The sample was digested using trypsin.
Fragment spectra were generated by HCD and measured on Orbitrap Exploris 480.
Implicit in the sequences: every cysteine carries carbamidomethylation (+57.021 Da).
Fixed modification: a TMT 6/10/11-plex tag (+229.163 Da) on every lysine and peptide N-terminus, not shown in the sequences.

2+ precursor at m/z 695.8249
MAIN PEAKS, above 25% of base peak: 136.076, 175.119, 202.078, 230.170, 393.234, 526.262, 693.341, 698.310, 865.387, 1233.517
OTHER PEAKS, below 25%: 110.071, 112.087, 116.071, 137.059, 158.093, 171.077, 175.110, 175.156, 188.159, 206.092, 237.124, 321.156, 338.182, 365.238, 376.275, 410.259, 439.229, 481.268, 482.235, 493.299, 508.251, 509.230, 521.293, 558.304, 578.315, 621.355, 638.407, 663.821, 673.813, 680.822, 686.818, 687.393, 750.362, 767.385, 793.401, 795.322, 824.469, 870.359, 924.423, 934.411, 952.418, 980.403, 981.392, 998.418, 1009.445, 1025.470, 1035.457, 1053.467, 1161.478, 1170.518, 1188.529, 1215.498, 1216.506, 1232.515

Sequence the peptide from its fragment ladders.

The precursor is at m/z 695.8249, its charge is 2+, and its neutral mass is 1389.635 Da.

y series read C-terminus first; origin at water plus a proton (19.018):
y1 175.119: +156.101 = R
y2 338.182: +163.063 = Y
y3 439.229: +101.047 = T
y4 526.262: +87.033 = S
y6 698.310: +172.048 = perhaps D + G (order unknown)
y8 870.359: +172.049 = perhaps D + G (order unknown)
y9 998.418: +128.059 = Q
Interval from the last y ion to the full peptide (MH+): 392.22 = Y with the terminal +229.16

b ions, from the N-terminus, starting at a proton (1.007):
b1 393.234: +392.227 = Y with the terminal +229.16
b2 521.293: +128.059 = Q
b3 578.315: +57.022 = G
b4 693.341: +115.026 = D
b5 750.362: +57.021 = G
b6 865.387: +115.025 = D
b7 952.418: +87.031 = S
b8 1053.467: +101.049 = T
Taking water and the last b ion from MH+ leaves 319.16 = perhaps R + Y (order unknown)

YQGDGDSTYR matches; calculated mass 1389.636 Da.

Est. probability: 99%
What each peak is:
175.12  y1
338.18  y2
439.23  y3
526.26  y4
698.31  y6
870.36  y8
998.42  y9
393.23  b1
521.29  b2
578.32  b3
693.34  b4
750.36  b5
865.39  b6
952.42  b7
1053.47  b8
158.09  y1-NH3
321.16  y2-NH3
508.25  y4-H2O
509.23  y4-NH3
795.32  y7-H2O
980.40  y9-H2O
981.39  y9-NH3
934.41  b7-H2O
1035.46  b8-H2O
365.24  a1
493.30  a2
924.42  a7
1025.47  a8
686.82  precursor-H2O++
112.09  R-NH3 immonium
136.08  Y immonium
230.17  tag ion